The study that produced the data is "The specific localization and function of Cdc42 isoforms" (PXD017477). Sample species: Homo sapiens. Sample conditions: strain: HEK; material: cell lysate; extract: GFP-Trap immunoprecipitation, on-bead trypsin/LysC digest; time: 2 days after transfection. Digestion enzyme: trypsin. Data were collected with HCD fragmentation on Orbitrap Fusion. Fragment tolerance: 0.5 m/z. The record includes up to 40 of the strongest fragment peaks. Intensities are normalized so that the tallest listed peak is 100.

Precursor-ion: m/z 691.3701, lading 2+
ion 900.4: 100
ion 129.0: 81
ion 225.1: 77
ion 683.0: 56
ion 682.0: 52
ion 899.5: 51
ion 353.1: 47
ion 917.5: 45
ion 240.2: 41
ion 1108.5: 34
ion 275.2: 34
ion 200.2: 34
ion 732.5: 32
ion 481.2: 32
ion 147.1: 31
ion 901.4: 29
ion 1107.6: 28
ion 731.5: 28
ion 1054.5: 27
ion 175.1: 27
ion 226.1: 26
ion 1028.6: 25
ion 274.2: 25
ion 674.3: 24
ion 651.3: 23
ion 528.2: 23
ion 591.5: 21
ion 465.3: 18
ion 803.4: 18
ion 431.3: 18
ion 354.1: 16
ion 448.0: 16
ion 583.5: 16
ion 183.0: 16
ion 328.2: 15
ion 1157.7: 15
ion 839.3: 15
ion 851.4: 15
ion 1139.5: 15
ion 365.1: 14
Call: AQQHWGSGVGVKK 99%
Modified residues: none
Theoretical neutral mass: 1380.7262 Da
Error: -0.4 ppm
From protein: DNA polymerase delta subunit 2 (POLD2, P49005)
Observed mass: 1380.726 Da
Peak assignments:
ion	m/z
y1-H2O	129.0
y1	147.1
b2-NH3	183.0
b2	200.2
y2	275.2
b3	328.2
y4	431.3
b4	465.3
b5	651.3
y7	674.3
parent-H2O++	682.0
y8	731.5
y9-NH3	900.4
y9-NH3 13C	901.4
y9	917.5
y10	1054.5
b11	1107.6